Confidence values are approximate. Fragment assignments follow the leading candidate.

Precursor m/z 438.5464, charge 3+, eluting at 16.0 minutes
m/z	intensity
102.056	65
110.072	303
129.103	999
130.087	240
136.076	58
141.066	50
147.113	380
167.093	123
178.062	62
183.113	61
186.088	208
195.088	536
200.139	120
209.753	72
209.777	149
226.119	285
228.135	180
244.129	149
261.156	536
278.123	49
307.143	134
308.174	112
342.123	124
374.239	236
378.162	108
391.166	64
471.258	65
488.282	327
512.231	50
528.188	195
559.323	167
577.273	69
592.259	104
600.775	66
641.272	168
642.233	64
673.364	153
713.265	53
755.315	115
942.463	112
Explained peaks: y1 = 147.113, y2 = 261.156, y3 = 374.239, y4 = 488.282, y5 = 559.323, y6 = 673.364, y11²⁺ = 600.775, b3 = 308.174, b5 = 512.231, b6 = 641.272, b7 = 755.315, b7²⁺ = 378.162, y1-H2O = 129.103, y1-NH3 = 130.087, y2-NH3 = 244.129, y4-NH3 = 471.258, y9-CH4SO = 942.463, y11-NH3²⁺ = 592.259, b6-CH4SO = 577.273, int GH-CO = 167.093, int NA = 186.088, int GH = 195.088, int NL-CO = 200.139, int NL = 228.135, int GHM[Oxidation] = 342.123, immonium E = 102.056, immonium H = 110.072
Ranking:
#1 IGHM[Oxidation]GENANLNK (confidence 99%)
Mods: oxidation on M4
Elemental formula: C53H88N18O19S
Calculated monoisotopic mass: 1312.6194 Da
Intensity explained: 82%
Bonds covered: 9 of 11
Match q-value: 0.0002
Protein: Aminotransferase, alanine--glyoxylate transaminase (CD630_25320, Q182L9)
Location: 337-348
Species: Clostridioides difficile

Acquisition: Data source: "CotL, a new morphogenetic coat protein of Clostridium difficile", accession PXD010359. Origin (species): Clostridioides difficile 630. Recorded for this sample: strain: 630; material: spores; extract: total spore proteins, urea 8 M. Enzymatic digestion was performed using trypsin. Fragmentation by HCD; spectra measured on Q Exactive HF.